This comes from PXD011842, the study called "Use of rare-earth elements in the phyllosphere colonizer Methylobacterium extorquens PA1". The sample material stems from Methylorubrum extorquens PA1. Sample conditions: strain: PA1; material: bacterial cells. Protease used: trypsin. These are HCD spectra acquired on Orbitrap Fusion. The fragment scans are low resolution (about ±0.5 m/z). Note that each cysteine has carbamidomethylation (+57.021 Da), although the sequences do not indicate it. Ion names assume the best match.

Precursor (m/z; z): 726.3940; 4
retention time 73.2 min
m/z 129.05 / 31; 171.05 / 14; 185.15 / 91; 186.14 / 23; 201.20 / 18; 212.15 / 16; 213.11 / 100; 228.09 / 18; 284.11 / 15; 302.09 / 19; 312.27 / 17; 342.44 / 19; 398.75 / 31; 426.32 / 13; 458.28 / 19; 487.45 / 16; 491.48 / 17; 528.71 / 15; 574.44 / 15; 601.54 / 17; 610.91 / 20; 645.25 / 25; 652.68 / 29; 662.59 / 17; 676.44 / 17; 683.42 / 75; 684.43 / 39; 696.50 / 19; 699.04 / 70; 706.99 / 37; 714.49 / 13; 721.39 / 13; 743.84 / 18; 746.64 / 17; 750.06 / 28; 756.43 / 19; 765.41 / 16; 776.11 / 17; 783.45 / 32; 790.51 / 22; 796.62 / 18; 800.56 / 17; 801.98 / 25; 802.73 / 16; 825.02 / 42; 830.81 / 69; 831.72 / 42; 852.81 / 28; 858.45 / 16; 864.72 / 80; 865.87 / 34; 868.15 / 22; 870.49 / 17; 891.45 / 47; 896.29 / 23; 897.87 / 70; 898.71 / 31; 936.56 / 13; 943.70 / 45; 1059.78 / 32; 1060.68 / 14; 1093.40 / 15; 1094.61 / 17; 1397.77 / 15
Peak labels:
  185.15 a2
  213.11 b2
  284.11 a3
  312.27 b3
  342.44 y5++
  398.75 y6++
  458.28 y3
  683.42 y5
  684.43 y5 iso1
  699.04 y12++
  706.99 y19+++
  746.64 y13-H2O++
  750.06 y20+++
  796.62 y6
  801.98 y22+++
  802.73 b16++
  830.81 y23+++
  864.72 y24+++
  897.87 y25+++
  943.70 y7
  1059.78 y19++
Sequence: LVVTSGVEPEHGTSLPEGAVFIPKPWR (0.99)
Modifications: none; Precursor mass error: +2.8 ppm; Cleavages seen: 12 of 26; Residues whose order the peaks leave open: L1-V2, G6-V7, P9-L15, E17-V20, P23-K24, P25-R27